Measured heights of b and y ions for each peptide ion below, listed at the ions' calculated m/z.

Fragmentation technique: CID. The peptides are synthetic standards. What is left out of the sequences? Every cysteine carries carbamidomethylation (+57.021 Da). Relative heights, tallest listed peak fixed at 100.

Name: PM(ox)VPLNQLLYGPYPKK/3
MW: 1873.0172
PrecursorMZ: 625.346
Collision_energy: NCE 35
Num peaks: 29
245.10 20 b2+
268.17 2 y4++
275.21 2 y2+
316.69 4 y5++
344.16 26 b3+
345.20 7 y6++
372.26 22 y3+
426.73 9 y7++
441.22 11 b4+
483.28 15 y8++
535.32 41 y4+
539.82 17 y9++
554.30 28 b5+
603.85 100 y10++
632.38 15 y5+
660.87 11 y11++
668.34 15 b6+
689.40 63 y6+
765.94 85 y13++
796.40 48 b7+
815.47 78 y14++
852.46 83 y7+
864.46 20 b15++
888.99 24 y15++
909.49 39 b8+
965.55 33 y8+
1022.57 17 b9+
1078.63 4 y9+
1185.63 2 b10+

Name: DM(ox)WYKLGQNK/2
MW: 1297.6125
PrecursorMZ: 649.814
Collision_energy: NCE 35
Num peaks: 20
261.16 6 y2+
263.07 12 b2+
389.21 2 y3+
425.74 1 y7++
427.20 2 b6++
446.24 24 y4+
449.15 18 b3+
518.78 27 y8++
559.32 29 y5+
576.76 2 b9++
592.30 100 y9++
612.21 12 b4+
687.41 25 y6+
740.31 2 b5+
850.48 31 y7+
853.39 12 b6+
910.41 3 b7+
1036.56 26 y8+
1038.47 8 b8+
1152.51 5 b9+

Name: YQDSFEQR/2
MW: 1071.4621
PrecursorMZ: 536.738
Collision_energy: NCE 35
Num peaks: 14
175.12 3 y1+
292.13 36 b2+
303.18 9 y2+
407.16 10 b3+
432.22 9 y3+
455.21 8 y7++
494.19 4 b4+
579.29 7 y4+
641.26 2 b5+
666.32 16 y5+
770.30 3 b6+
781.35 100 y6+
898.36 2 b7+
909.41 2 y7+

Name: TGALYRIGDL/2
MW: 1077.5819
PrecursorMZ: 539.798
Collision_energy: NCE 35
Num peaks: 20
159.08 3 b2+
230.11 23 b3+
247.13 5 y2+
304.15 4 y3+
343.20 13 b4+
417.23 13 y4+
425.25 4 y7++
460.76 11 y8++
474.25 25 b9++
489.27 5 y9++
506.26 13 b5+
573.34 24 y5+
662.36 21 b6+
736.40 100 y6+
775.45 15 b7+
832.47 10 b8+
849.48 26 y7+
920.52 11 y8+
947.49 5 b9+
977.54 2 y9+